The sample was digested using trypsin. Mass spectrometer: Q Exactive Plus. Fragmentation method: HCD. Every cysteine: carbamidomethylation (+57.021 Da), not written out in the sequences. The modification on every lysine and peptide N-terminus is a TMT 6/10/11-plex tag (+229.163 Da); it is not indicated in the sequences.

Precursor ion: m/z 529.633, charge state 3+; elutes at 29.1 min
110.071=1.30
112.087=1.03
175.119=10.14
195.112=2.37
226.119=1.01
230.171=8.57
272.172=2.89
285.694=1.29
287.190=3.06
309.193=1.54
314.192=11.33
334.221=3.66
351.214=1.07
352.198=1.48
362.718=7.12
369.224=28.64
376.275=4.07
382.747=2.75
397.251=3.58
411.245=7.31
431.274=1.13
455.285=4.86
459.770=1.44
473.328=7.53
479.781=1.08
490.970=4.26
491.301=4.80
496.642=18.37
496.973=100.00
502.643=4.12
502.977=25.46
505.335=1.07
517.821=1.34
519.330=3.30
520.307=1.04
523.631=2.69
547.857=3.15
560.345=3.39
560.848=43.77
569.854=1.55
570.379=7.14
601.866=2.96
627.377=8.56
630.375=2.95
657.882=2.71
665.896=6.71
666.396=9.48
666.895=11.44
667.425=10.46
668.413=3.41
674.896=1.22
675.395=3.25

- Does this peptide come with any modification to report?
  Yes, the peptide has phosphorylation on T7.

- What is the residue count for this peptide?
  A total of 10 residues.

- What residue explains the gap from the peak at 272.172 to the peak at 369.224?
  A residue mass of 97.053, that of proline (P), matches the observed gap of 97.052.

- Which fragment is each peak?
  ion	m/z
imm(R-NH3)	112.087
y1	175.119
internal PP	195.112
internal PQ	226.119
cleaved tag	230.171
y2	272.172
b1	287.190
y3-H2O	351.214
y3-NH3	352.198
y3	369.224
b3	455.285
parent-H3PO4+++	496.973
y7-H3PO4++	517.821
b6++	519.330
parent-H2O+++	523.631
b7-H3PO4++	560.848
y9-H3PO4++	601.866

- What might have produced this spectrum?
  * GPAPQKT(ph)PPR: 0.99

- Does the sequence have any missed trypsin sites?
  Cleavage was missed after K6, for a total of 1.

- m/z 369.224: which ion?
  At m/z 369.224: y3, corresponding to the last 3 residues (PPR), charge 1+.